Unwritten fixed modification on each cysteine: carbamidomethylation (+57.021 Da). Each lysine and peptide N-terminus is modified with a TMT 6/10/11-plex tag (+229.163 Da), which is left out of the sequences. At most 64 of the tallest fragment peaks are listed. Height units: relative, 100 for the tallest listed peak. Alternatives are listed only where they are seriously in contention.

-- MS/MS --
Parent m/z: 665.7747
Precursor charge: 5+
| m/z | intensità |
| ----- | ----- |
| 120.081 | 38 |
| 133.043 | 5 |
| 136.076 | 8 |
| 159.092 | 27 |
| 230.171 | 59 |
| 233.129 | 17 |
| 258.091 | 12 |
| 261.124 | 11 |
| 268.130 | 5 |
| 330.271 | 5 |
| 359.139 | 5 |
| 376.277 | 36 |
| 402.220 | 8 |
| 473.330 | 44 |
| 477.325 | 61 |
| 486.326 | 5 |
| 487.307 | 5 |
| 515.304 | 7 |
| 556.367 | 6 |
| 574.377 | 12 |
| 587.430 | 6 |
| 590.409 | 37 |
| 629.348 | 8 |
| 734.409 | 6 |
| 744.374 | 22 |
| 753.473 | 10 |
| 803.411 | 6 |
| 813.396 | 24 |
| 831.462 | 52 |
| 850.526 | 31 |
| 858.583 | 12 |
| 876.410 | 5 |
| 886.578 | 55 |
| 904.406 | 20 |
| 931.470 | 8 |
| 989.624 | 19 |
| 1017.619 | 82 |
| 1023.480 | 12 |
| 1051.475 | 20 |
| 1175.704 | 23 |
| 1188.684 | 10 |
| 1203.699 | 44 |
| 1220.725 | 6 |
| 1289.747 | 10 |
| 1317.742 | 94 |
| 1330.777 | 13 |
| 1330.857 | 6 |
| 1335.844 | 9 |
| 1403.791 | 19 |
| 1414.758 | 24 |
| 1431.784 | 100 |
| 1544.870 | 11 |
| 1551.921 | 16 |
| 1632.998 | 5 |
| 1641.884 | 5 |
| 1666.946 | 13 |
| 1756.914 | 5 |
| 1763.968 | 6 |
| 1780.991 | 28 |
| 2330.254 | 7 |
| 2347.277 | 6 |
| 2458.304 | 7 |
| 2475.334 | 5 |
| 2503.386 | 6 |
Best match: KLGEMWNNLNDSEKQPYITK
Estimated confidence: very high
PTMs: only the fixed ones; Molecular formula: C138[13C]16H246N32[15N]4O42S; Explained intensity: 71%; Bonds covered: 16 of 19; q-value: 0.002
Interpreted peaks: 136.08 = imm Y, 159.09 = imm W, 230.17 = whole tag, 233.13 = int PY-CO, 261.12 = int PY, 376.28 = y1, 477.33 = y2, 486.33 = int KQ, 487.31 = int EK, 587.43 = b1, 590.41 = y3, 753.47 = y4, 850.53 = y5, 858.58 = a4, 886.58 = b4, 989.62 = a5, 1017.62 = b5, 1175.70 = a6, 1203.70 = b6, 1289.75 = a7, 1317.74 = b7, 1335.84 = y7, 1403.79 = a8, 1414.76 = b8-NH3, 1431.78 = b8, 1544.87 = b9, 1551.92 = y9, 1641.88 = b10-NH3, 1666.95 = y10, 1756.91 = b11-NH3, 1763.97 = y11-NH3, 1780.99 = y11, 2330.25 = b14-NH3, 2347.28 = b14, 2458.30 = b15-NH3, 2475.33 = b15

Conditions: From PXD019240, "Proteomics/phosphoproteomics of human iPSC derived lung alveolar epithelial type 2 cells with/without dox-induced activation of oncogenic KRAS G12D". This one is from Homo sapiens. Experimental condition: strain: iPSC line with NKX2-1 GFP and SFTPC tdTomato reporters; material: iPSC-derived alveolar epithelial type 2 cells; genotype: doxycycline-inducible KRAS G12D in AAVS1; extract: whole proteome; tmt mix: doxycycline vs vehicle. Cleaved with trypsin. Measured on Q Exactive HF-X. Fragment m/z values are singly charged equivalents where a charge could be assigned, and as recorded otherwise.